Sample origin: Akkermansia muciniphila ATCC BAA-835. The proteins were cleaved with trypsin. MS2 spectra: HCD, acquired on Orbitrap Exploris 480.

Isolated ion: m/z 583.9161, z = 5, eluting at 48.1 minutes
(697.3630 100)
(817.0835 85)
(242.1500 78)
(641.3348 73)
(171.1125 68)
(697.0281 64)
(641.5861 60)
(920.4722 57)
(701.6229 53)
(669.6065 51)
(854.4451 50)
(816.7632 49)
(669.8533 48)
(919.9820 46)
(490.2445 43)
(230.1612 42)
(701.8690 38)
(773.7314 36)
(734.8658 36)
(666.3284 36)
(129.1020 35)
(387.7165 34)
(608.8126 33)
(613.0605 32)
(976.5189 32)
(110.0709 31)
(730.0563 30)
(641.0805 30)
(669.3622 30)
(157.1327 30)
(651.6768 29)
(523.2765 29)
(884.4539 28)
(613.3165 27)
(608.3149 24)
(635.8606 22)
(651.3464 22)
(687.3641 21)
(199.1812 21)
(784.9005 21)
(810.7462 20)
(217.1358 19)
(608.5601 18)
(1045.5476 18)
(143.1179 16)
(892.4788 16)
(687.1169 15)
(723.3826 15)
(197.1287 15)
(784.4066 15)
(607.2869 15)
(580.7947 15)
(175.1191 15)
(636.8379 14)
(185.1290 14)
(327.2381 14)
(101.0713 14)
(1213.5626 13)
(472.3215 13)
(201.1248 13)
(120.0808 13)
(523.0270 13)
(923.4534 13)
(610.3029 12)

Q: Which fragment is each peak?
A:
y1 +R: 175.1191
y3^2 +KR: 230.1612
y6^2 +EAD: 387.7165
y10^2: 608.8126
y11^2 +D: 666.3284
y12^2 +H: 734.8658
y12^3: 490.2445
y13^2 +V: 784.4066
y15^2 +SL: 884.4539
y16^2 +A: 919.9820
y17^2 +L: 976.5189
y17^3: 651.3464
y18^3 +H: 697.0281
y19^3 +V: 730.0563
y20^3 +M: 773.7314
y21^3 +E: 816.7632
y22^3 +L: 854.4451
b2 +LG: 171.1125
b3 +A: 242.1500
a2: 143.1179
imm. H: 110.0709
y17^3 M+1: 651.6768
y18^3 M+1: 697.3630

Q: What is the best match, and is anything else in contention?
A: LGALLEMVHLASLVHDDVIDEADKRR, firm, 99%

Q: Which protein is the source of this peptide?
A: Polyprenyl synthetase (Amuc_1597, B2ULN0), residues 78 to 103.

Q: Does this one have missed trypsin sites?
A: Number missed: 2, directly after K24 and R25.

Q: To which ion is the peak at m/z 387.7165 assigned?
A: Ion y6^2 is the peak at m/z 387.7165: the last 6 residues (EADKRR), charge 2+.

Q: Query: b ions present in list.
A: b2 and b3.